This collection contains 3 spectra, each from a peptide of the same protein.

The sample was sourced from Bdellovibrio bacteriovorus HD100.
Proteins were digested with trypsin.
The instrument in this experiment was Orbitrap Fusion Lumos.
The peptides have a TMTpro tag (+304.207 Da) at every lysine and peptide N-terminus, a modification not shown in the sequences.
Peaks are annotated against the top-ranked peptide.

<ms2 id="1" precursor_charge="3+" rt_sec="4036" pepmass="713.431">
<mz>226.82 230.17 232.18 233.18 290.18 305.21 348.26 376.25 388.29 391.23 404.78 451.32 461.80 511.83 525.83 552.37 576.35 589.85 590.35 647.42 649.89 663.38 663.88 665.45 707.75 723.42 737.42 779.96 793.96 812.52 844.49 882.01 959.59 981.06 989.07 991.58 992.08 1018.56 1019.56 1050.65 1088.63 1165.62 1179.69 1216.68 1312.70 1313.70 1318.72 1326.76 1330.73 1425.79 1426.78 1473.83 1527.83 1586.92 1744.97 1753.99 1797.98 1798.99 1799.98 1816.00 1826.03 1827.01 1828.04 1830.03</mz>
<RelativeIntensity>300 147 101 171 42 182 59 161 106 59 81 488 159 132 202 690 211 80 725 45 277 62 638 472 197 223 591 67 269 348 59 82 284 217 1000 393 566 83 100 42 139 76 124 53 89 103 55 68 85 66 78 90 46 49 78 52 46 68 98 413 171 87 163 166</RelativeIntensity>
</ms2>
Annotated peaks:
y1 +K: 451.32
y2 +T: 552.37
y3 +L: 665.45
y4 +F: 812.52
y5 +F: 959.59
y6 +E: 1088.63
y7 +Q: 1216.68
y8 +N: 1330.73
y9++ +K: 882.01
b1 +A: 376.25
b2++ +K: 404.78
b3++ +N: 461.80
b4 +Q: 1050.65
b4++: 525.83
b5 +E: 1179.69
b5++: 590.35
b6 +F: 1326.76
b6++: 663.88
b7 +F: 1473.83
b7++: 737.42
b8 +L: 1586.92
b8++: 793.96
b9++ +T: 844.49
y8-NH3: 1313.70
a1: 348.26
prec-NH3+++: 707.75
intact tag: 305.21
Sequences that fit:
1. AKNQEFFLTK | 99%

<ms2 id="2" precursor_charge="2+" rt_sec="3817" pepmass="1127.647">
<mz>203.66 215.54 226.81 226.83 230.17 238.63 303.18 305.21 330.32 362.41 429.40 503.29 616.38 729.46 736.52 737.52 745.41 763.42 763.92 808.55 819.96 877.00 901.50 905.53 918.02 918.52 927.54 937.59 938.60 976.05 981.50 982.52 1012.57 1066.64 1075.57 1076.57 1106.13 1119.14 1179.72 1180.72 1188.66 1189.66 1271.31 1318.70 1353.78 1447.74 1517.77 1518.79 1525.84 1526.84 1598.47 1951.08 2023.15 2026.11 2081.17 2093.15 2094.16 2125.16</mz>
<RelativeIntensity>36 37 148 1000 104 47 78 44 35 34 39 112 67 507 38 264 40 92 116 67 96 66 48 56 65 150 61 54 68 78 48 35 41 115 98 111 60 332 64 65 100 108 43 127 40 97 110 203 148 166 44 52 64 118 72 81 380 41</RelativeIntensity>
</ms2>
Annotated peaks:
y3 +AGR: 303.18
y5 +TV: 503.29
y6 +I: 616.38
y7 +L: 729.46
y9 +GD: 901.50
y11 +SS: 1075.57
y12 +I: 1188.66
y15 +AEE: 1517.77
b1 +K: 737.52
b2 +A: 808.55
b3 +E: 937.59
b4 +E: 1066.64
b5 +I: 1179.72
b7 +SS: 1353.78
b9 +GD: 1525.84
b9++: 763.42
b10++ +L: 819.96
b14: 2023.15
b12-H2O++: 918.02
prec-NH3++: 1119.14
intact tag: 305.21
b9++ M+1: 763.92
y11 M+1: 1076.57
b5 M+1: 1180.72
y12 M+1: 1189.66
b9 M+1: 1526.84
Sequences that fit:
1. KAEEISSGDLITVAGR | 99%

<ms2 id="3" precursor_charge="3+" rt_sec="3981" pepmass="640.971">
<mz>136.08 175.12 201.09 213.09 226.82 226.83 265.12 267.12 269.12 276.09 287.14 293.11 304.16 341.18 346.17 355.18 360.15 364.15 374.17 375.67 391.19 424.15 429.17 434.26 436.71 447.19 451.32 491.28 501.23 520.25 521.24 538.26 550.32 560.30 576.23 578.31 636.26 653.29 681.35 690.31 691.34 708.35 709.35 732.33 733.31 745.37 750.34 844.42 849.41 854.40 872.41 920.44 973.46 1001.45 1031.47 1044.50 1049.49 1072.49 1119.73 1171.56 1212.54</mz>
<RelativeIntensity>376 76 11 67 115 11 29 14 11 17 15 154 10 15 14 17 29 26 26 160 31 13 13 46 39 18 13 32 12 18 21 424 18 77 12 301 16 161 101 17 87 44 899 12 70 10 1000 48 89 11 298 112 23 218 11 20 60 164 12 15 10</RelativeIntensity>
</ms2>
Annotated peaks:
y1 +R: 175.12
y2 +E: 304.16
y3 +S: 391.19
y4 +F: 538.26
y5 +D: 653.29
y6 +P: 750.34
y6++: 375.67
y7 +V: 849.41
y8 +A: 920.44
y9 +E: 1049.49
y10 +Y: 1212.54
b1 +E: 434.26
b2 +G: 491.28
b3 +S: 578.31
b4 +M: 709.35
b5 +Y: 872.41
b6 +E: 1001.45
b7 +A: 1072.49
b8 +V: 1171.56
y2-NH3: 287.14
y3-NH3: 374.17
y4-H2O: 520.25
y4-NH3: 521.24
y5-NH3: 636.26
y6-H2O: 732.33
y6-NH3: 733.31
y9-H2O: 1031.47
b3-H2O: 560.30
b4-H2O: 691.34
b5-H2O: 854.40
a3: 550.32
a4: 681.35
a5: 844.42
a6: 973.46
a7: 1044.50
EA internal: 201.09
PD internal: 213.09
YE-CO internal: 265.12
YE internal: 293.11
PDF internal: 360.15
YEA internal: 364.15
MYE internal: 424.15
PDFS internal: 447.19
PDFSE internal: 576.23
Imm-Y: 136.08
Sequences that fit:
1. EGSMYEAVPDFSER | 99%

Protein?
Pyruvate dehydrogenase E1 component (ace, Q6MQR6).

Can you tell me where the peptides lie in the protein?
EGSMYEAVPDFSER (185-198), AKNQEFFLTK (420-429), KAEEISSGDLITVAGR (820-835).

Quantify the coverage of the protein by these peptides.
They cover 40 of 938 residues (4%).